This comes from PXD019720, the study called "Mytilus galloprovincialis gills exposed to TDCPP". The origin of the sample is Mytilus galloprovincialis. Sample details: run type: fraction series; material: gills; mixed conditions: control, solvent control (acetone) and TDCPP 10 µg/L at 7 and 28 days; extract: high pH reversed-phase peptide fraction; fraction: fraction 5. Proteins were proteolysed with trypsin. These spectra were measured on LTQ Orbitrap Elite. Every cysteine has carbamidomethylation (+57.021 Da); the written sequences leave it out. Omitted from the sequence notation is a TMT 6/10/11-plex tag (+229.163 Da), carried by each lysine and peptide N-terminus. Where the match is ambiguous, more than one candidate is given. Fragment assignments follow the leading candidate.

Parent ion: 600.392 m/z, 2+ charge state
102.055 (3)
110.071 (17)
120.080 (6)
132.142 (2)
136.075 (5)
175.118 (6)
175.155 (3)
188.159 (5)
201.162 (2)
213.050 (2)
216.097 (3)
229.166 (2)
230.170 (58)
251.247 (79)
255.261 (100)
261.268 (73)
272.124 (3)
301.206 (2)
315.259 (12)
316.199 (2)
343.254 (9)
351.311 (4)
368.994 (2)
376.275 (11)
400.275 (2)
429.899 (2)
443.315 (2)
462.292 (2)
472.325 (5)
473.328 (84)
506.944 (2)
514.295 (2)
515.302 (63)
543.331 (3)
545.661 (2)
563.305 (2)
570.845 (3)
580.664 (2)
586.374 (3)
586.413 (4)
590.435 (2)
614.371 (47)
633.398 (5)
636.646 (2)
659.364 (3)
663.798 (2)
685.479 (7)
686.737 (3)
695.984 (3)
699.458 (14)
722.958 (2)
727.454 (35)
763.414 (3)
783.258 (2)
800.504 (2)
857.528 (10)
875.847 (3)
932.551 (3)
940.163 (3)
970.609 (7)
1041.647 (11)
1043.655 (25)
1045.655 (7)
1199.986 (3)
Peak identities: 376.275 = y1 +K, 473.328 = y2 +P, 586.413 = y3 +I, 685.479 = y4 +V, 800.504 = y5 +D, 857.528 = y6 +G, 343.254 = b1 +L, 400.275 = b2 +G, 515.302 = b3 +D, 614.371 = b4 +V, 727.454 = b5 +I, 315.259 = a1, 586.374 = a4, 699.458 = a5, 272.124 = internal GDV, 230.170 = whole tag
Possible identities:
  LGDVIPK [confident]
Formula: C50[13C]8H100N10[15N]2O14
Theoretical neutral mass: 1198.7691 Da
Explained intensity: 46%
Backbone bonds with an ion: 6 of 6
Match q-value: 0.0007
Taxon: Mytilus galloprovincialis
Observed mass: 1198.769 Da